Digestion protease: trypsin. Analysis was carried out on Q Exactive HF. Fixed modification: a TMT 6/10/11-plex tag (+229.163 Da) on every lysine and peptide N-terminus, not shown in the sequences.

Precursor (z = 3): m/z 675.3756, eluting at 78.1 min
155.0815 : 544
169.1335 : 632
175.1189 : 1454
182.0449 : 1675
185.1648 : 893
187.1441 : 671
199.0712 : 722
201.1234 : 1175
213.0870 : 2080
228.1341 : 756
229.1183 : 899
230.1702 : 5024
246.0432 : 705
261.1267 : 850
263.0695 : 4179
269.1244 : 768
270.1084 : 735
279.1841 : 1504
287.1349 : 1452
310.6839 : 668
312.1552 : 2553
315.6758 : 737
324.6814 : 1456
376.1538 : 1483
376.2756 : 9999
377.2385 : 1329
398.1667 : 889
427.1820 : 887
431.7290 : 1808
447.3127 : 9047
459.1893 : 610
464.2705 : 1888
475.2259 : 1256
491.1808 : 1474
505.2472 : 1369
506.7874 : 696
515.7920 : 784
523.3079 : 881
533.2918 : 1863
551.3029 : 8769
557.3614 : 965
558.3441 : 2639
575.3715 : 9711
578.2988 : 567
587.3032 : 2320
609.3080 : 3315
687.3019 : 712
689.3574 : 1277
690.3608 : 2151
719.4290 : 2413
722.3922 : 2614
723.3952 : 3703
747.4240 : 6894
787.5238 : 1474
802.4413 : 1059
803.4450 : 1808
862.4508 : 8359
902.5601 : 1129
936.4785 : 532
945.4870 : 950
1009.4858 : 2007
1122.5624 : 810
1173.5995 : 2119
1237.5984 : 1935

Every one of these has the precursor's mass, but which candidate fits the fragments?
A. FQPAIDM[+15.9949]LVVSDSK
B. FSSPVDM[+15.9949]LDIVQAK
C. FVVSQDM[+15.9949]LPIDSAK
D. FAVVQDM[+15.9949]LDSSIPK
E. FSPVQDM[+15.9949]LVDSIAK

B - FSSPVDM[+15.9949]LDIVQAK.

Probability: 0.99
Fragment matches:
* 376.28 = y1
* 575.37 = y3
* 447.31 = y2
* 551.30 = b3
* 862.45 = b6
* 747.42 = b5
* 230.17 = intact tag
* 263.07 = internal DM[+15.9949]
* 558.34 = y3-NH3
* 312.16 = internal PVD
* 719.43 = a5
* 1173.60 = b9-CH4SO
* 1009.49 = b7
* 1237.60 = b9
* 464.27 = b2
* 533.29 = b3-H2O
* 376.15 = internal DM[+15.9949]L
* 491.18 = internal DM[+15.9949]LD
* 787.52 = y5
* 377.24 = b1
* 201.12 = internal LD-CO
* 557.36 = y3-H2O
* 945.49 = b7-CH4SO
* 229.12 = internal LD
* 523.31 = a3
* 261.13 = internal M[+15.9949]L
* 1122.56 = b8
* 228.13 = internal VQ
* 687.30 = internal PVDM[+15.9949]LD
* 459.19 = internal PVDM[+15.9949]